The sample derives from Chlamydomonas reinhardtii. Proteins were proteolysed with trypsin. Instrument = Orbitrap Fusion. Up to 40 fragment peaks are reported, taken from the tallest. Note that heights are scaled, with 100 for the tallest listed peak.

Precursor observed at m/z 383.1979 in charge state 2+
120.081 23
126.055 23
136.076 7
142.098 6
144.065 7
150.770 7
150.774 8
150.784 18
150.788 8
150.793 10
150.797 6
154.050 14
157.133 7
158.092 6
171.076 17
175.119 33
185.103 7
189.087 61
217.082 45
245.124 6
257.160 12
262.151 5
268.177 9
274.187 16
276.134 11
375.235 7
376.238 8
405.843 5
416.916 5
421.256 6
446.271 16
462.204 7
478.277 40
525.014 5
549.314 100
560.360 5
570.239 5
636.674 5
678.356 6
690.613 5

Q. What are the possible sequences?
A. SEAGFVR - near certain

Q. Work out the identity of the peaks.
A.
y(1) +R 175.119
y(2) +V 274.187
y(3) +F 421.256
y(4) +G 478.277
y(5) +A 549.314
y(6) +E 678.356
b(2) +SE 217.082
y(1)-NH3 158.092
y(2)-NH3 257.160
a(2) 189.087
internal-AGF 276.134
immonium F 120.081

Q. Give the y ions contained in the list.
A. y1, y2, y3, y4, y5 and y6.

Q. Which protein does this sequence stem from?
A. Tr-type G domain-containing protein (CHLRE_06g284750v5, A0A2K3DPW5), residues 396 to 402.

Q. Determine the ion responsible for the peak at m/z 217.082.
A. m/z 217.082 = b(2); the first 2 residues (SE), charge 1+.